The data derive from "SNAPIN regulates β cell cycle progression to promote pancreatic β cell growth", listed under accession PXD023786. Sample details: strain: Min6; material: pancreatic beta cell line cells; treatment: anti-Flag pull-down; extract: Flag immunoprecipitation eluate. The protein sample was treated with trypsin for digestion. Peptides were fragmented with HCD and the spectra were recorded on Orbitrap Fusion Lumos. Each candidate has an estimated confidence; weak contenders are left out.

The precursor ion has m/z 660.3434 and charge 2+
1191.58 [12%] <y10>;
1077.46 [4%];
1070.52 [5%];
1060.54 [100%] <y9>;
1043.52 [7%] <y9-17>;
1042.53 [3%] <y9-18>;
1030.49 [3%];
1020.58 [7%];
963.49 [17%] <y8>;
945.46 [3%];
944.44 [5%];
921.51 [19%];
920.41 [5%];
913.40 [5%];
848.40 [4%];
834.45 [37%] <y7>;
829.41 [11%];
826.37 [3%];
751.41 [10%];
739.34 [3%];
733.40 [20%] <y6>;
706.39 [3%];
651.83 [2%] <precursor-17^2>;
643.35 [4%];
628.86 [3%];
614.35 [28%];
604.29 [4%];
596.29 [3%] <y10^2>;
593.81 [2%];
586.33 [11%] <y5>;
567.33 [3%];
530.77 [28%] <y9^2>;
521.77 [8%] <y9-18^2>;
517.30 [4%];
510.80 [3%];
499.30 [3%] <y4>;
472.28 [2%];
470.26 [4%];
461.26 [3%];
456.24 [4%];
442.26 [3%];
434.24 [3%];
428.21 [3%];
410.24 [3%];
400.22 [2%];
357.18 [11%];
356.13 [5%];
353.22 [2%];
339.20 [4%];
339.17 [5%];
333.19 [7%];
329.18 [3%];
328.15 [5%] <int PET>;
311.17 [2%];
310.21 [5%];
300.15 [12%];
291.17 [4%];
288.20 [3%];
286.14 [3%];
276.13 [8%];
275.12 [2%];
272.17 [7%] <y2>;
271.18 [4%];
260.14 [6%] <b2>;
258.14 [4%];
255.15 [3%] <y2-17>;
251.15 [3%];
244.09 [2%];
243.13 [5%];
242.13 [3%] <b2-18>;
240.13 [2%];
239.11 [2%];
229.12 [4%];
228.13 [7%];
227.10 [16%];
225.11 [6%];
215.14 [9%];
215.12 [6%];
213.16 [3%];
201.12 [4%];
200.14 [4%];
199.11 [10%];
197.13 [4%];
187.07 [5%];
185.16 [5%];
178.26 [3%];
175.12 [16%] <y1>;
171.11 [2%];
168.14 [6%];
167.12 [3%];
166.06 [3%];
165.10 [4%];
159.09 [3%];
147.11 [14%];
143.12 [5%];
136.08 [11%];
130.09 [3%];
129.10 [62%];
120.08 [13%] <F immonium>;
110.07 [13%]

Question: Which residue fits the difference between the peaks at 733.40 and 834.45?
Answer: The gap equals 101.05 and corresponds to threonine (T), which has a residue mass of 101.05.

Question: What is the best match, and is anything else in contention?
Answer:
- KMPETFSNLPR, probability 99%

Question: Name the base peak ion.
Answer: You are looking at y9 at m/z 1060.54, which corresponds to the last 9 residues (PETFSNLPR), charge 1+.

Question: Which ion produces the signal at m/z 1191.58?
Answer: At m/z 1191.58 the ion is y10, which denotes the last 10 residues (MPETFSNLPR), charge 1+.

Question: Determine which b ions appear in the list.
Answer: b2.

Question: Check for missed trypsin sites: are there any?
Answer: Cleavage did not occur after K1; the total is 1.